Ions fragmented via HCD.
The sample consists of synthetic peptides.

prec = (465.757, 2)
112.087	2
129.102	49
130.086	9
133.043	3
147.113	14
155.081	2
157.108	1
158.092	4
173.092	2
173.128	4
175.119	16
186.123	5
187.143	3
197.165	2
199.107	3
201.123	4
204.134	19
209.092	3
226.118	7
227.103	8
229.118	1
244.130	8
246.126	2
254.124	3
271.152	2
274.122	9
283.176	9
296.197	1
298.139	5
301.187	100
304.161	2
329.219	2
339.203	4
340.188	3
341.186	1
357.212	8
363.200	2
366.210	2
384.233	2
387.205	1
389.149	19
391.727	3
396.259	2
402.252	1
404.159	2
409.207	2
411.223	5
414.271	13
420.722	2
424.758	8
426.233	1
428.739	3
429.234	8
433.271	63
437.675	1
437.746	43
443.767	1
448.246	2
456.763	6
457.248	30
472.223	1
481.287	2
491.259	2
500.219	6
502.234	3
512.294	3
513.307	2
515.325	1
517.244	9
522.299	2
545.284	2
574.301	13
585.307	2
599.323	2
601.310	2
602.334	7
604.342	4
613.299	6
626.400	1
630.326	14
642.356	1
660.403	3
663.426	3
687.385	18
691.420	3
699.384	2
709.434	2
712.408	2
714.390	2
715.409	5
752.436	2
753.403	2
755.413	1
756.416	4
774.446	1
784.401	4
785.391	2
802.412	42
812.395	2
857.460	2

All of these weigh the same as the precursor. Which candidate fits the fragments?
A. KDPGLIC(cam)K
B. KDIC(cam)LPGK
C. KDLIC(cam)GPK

Option B. Matched b and y ions: 6 for A, 12 for B and 9 for C.

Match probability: 0.99
Marked peaks: {"y1": 147.113, "y2": 204.134, "y3": 301.187, "y4": 414.271, "y5": 574.301, "y6": 687.385, "y7": 802.412, "b2": 244.130, "b3": 357.212, "b4": 517.244, "b5": 630.326, "b7": 784.401, "y1-H2O": 129.102, "y1-NH3": 130.086, "y2-H2O": 186.123, "y3-H2O": 283.176, "y4-H2O": 396.259, "y7-NH3": 785.391, "b2-H2O": 226.118, "b2-NH3": 227.103, "b3-H2O": 339.203, "b3-NH3": 340.188, "b4-NH3": 500.219, "b5-NH3": 613.299, "a3": 329.219, "a5": 602.334, "parent-NH3++": 457.248, "internal PG": 155.081, "internal DI-CO": 201.123, "internal DI": 229.118, "internal IC(cam)-CO": 246.126, "internal IC(cam)": 274.122, "internal IC(cam)L": 387.205, "internal DIC(cam)": 389.149, "internal DIC(cam)L": 502.234, "immonium C(cam)": 133.043}